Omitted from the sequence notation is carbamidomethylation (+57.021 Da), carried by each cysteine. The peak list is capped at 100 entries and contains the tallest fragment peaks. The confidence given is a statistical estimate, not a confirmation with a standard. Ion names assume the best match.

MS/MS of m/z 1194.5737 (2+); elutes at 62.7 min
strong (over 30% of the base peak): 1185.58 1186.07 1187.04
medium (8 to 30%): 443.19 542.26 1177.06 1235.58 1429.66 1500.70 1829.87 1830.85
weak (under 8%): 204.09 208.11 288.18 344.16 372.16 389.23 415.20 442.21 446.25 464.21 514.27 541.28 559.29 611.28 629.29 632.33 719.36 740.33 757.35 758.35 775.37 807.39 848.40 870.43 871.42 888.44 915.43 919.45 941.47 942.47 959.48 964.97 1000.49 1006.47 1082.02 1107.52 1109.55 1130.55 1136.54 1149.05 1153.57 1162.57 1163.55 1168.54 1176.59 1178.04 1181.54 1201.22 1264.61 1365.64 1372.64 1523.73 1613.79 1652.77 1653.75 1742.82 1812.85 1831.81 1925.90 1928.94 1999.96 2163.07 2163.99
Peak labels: no assignments
Likeliest peptide: no peptide assigned

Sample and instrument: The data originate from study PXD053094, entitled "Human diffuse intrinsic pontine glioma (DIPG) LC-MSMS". The sample material stems from Homo sapiens. Digested with trypsin. The mass spectrometer used was Q Exactive HF, with HCD as the fragmentation method.